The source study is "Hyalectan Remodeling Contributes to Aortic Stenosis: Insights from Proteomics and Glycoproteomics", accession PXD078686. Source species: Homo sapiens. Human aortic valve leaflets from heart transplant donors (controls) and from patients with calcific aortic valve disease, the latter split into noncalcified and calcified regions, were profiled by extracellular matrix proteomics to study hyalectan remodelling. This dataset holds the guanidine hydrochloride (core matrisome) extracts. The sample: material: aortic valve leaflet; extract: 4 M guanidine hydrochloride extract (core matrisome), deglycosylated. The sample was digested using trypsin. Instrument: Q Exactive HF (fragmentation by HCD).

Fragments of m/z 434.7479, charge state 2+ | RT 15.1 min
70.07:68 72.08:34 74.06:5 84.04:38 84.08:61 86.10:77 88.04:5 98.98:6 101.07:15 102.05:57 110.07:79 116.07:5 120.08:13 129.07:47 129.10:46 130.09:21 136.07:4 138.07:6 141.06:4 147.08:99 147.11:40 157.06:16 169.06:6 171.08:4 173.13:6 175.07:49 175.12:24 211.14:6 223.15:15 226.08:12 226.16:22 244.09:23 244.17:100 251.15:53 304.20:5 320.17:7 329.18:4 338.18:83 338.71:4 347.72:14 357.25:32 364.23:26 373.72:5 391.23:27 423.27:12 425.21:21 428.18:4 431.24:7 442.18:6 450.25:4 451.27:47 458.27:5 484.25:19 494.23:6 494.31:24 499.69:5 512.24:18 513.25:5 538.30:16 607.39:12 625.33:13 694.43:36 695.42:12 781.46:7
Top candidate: SSHLSLPK, almost certain
Molecular formula: C38H65N11O12
Precursor mass error: -0.2 ppm
Intensity explained: 70%
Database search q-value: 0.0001
Protein match: Rho GTPase-activating protein 8 (ARHGAP8, P85298)
Location: 119-126
Neutral mass: 867.481 Da
Residues the ladder does not order: H3-L4
Assignments: [(244.17, "y2"), (147.08, "a2"), (338.18, "int(SHL)"), (110.07, "immonium H"), (86.10, "immonium L/I"), (70.07, "immonium P"), (84.08, "immonium K-NH3"), (251.15, "int(HL)"), (175.07, "b2"), (451.27, "int(HLSL)"), (129.10, "y1-H2O"), (147.11, "y1"), (694.43, "y6"), (357.25, "y3"), (391.23, "y7²⁺"), (226.16, "y2-H2O"), (130.09, "y1-NH3"), (425.21, "b4"), (484.25, "a5"), (512.24, "b5"), (157.06, "b2-H2O"), (223.15, "int(HL-CO)"), (347.72, "y6²⁺"), (625.33, "b6"), (781.46, "y7"), (320.17, "int(SHL-H2O)"), (494.23, "b5-H2O"), (211.14, "int(LP)"), (338.71, "y6-H2O²⁺")]